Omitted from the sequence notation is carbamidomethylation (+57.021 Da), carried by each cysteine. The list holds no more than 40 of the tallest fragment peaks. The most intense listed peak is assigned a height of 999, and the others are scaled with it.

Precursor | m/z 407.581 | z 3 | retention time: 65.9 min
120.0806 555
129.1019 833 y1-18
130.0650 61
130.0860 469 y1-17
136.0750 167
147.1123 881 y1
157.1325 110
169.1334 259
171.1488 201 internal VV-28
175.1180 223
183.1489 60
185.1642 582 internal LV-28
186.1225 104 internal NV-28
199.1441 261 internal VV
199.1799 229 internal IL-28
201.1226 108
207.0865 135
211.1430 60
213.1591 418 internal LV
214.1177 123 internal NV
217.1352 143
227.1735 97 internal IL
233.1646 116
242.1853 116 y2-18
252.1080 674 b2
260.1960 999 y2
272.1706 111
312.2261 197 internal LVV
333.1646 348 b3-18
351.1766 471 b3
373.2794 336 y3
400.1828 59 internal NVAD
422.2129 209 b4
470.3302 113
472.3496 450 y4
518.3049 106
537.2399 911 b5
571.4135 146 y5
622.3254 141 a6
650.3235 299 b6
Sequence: HNVADLVVILK 99%
Modifications: none; Theoretical neutral mass: 1219.7289 Da; Share of listed intensity explained: 80%; Protein match: Interleukin enhancer-binding factor 2 (Ilf2, Q9CXY6); Protein positions: 117-127; Taxon: Mus musculus; Precursor neutral mass: 1219.721 Da

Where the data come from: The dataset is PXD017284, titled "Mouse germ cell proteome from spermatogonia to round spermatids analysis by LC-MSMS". Organism of origin: Mus musculus. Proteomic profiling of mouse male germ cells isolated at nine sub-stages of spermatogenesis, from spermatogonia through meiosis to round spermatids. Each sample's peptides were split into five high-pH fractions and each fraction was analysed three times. Sample conditions: material: male germ cells; fraction: fraction 5. Digestion was done with trypsin. The spectra come from Q Exactive HF, and fragmentation was by HCD.